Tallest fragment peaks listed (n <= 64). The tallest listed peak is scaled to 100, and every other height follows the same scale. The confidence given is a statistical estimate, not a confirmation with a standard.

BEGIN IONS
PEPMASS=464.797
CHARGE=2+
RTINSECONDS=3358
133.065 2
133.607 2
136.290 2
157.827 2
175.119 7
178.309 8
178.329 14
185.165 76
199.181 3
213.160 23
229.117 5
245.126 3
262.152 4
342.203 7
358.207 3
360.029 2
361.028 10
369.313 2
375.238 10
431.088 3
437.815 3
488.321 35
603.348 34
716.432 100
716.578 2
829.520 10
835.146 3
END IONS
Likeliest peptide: VILDILSR
ID confidence: 99%
Alternative assignments: none in contention
Elemental formula: C42H77N11O12 | Theoretical neutral mass: 927.5753 Da | Matched intensity: 84% | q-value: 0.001 | Peptide ends: one end was not made by the enzyme
Ion assignments: y1 +R at 175.12 | y2 +S at 262.15 | y3 +L at 375.24 | y4 +I at 488.32 | y5 +D at 603.35 | y6 +L at 716.43 | y7 +I at 829.52 | b2 +VI at 213.16 | y2-NH3 at 245.13 | y3-NH3 at 358.21 | a2 at 185.17 | internal LD at 229.12 | internal ILD at 342.20

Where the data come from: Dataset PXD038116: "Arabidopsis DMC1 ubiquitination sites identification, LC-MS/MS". The sample: organism: Arabidopsis thaliana; material: recombinant DMC1 protein purified from Escherichia coli; treatment: in vitro ubiquitination assay. Proteolysis: trypsin. Analysis was carried out on Orbitrap Fusion Lumos.